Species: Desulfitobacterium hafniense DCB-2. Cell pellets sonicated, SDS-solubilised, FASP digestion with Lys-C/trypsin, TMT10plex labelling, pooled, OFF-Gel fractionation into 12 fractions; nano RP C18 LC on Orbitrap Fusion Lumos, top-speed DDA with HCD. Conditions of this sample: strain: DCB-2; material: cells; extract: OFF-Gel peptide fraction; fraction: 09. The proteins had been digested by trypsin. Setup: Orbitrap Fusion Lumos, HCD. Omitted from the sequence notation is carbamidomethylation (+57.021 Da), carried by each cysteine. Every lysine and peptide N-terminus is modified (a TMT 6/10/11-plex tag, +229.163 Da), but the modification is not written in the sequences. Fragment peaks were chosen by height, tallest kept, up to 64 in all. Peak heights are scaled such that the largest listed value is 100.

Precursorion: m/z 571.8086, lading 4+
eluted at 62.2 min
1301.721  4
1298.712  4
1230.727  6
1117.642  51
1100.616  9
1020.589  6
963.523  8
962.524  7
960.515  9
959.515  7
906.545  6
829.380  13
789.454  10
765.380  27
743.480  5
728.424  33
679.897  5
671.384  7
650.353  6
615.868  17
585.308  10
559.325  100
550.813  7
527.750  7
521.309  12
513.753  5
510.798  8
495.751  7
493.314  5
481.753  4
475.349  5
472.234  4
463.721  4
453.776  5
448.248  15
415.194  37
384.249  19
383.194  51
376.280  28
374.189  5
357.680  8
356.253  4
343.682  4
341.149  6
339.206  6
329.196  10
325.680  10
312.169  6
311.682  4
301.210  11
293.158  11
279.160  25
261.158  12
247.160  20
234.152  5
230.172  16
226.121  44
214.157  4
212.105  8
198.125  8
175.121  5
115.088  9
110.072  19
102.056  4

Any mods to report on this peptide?
Yes, list oxidation on M2.

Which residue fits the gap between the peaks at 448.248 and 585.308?
With a residue mass of 137.059, histidine (H) matches the gap of 137.060.

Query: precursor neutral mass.
It is 2283.205 Da, since (m/z − 1.00728) × 4 gives that value.

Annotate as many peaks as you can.
mz,ion
102.056,E immonium
110.072,H immonium
175.121,y1+
198.125,PQ-CO internal
212.105,PN internal
226.121,PQ internal
230.172,intact tag
293.158,b3++
301.210,b1+
312.169,y3-NH3+
329.196,y3+
339.206,PQI internal
341.149,DPQ internal
357.680,b4++
384.249,b2-CH4SO+
415.194,b5++
448.248,b2+
453.776,y6++
463.721,b6++
510.798,y7++
521.309,b3-CH4SO+
527.750,b7++
550.813,y8-NH3++
559.325,y8++
585.308,b3+
615.868,y9++
650.353,b4-CH4SO+
671.384,y10-NH3++
679.897,y10++
728.424,y11++
743.480,y5+
765.380,b5-CH4SO+
789.454,PNYGK internal
829.380,b5+
906.545,y6+
1020.589,y7+
1100.616,y8-NH3+
1117.642,y8+
1230.727,y9+

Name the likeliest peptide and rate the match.
AM(+15.99)HEDPQIPNYGKPGR
Match confidence: high